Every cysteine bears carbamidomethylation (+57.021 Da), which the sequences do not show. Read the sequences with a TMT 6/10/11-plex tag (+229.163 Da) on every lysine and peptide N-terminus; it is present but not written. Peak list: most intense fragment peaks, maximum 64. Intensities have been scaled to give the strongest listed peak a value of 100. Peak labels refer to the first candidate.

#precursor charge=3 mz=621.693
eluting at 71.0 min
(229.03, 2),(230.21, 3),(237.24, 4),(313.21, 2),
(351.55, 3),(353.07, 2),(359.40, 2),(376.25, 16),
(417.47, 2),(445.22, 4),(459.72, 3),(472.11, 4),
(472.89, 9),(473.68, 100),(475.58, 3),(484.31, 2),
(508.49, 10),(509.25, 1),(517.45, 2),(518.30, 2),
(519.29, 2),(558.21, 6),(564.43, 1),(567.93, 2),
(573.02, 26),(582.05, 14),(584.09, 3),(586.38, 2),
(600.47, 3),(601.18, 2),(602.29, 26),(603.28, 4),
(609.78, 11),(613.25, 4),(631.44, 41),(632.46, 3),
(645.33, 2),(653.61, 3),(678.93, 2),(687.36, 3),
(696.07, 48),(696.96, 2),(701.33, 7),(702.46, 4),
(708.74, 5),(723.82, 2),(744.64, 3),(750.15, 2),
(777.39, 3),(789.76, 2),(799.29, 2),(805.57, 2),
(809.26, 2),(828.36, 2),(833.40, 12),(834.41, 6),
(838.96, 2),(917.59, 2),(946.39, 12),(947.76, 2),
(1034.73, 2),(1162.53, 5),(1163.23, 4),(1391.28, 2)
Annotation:
m/z 237.24: y2++
m/z 376.25: y1
m/z 473.68: b6++
m/z 508.49: b7-H2O++
m/z 517.45: b7++
m/z 558.21: b3
m/z 573.02: b8-H2O++
m/z 582.05: b8++
m/z 602.29: y3
m/z 603.28: y3 isotope
m/z 631.44: b9++
m/z 696.07: b10++
m/z 701.33: y4
m/z 702.46: y4 isotope
m/z 833.40: b5
m/z 834.41: b5 isotope
m/z 946.39: b6
m/z 1162.53: b8
Best hit: TLNFQISEVEPK [99%]
PTMs: only the fixed ones
Formula: C79[13C]8H141N17[15N]2O25
Matched intensity: 73%
Cleavages seen: 8 of 11
Peptide ends: one end was not made by the enzyme
Residues the ladder does not order: T1-N3, F4-Q5

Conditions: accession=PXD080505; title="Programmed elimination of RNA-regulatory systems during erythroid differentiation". The study's record names Homo sapiens and Mus musculus. Proteolytic enzyme: trypsin. The technique used to fragment the peptides was CID. The fragment scans are low resolution (about ±0.5 m/z).